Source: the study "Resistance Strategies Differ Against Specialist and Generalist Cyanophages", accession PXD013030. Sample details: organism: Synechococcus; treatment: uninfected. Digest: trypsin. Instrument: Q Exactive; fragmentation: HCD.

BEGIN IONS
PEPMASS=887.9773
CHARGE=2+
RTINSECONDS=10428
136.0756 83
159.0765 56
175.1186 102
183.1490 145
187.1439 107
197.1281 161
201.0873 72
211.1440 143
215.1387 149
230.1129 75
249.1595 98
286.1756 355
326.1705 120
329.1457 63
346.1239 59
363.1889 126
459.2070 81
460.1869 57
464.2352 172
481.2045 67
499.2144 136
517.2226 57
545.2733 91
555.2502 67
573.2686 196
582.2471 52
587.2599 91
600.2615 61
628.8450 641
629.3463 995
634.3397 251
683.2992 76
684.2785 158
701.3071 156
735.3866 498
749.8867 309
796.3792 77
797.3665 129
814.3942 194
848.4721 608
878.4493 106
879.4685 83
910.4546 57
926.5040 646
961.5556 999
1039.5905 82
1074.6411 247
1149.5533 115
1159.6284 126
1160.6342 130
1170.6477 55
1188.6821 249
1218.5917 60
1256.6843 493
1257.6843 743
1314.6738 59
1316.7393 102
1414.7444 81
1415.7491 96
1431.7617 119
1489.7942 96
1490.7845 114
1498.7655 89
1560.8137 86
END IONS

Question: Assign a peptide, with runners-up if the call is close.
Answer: LTEDQNIIITGLTSEK (prob. 99%)

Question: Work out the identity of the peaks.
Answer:
y3+	363.1889
y4+	464.2352
y6+	634.3397
y7+	735.3866
y8+	848.4721
y9+	961.5556
y10+	1074.6411
y11+	1188.6821
y12+	1316.7393
y13+	1431.7617
y14+	1560.8137
b2+	215.1387
b4+	459.2070
b5+	587.2599
b6+	701.3071
b7+	814.3942
y13-NH3+	1414.7444
b2-H2O+	197.1281
b3-H2O+	326.1705
b6-H2O+	683.2992
b6-NH3+	684.2785
b7-H2O+	796.3792
b7-NH3+	797.3665
b8-NH3+	910.4546
a2+	187.1439
precursor-NH3++	879.4685
TED internal	346.1239
y13-NH3+ M+1	1415.7491
Probably mixed in: SAAEGTPPGELSSLLTSR, charge 2, m/z 886.96; its peaks: b2+ 159.0765, y1+ 175.1186, b3+ 230.1129, b6+ 517.2226, y11+ 1159.6284, y12+ 1256.6843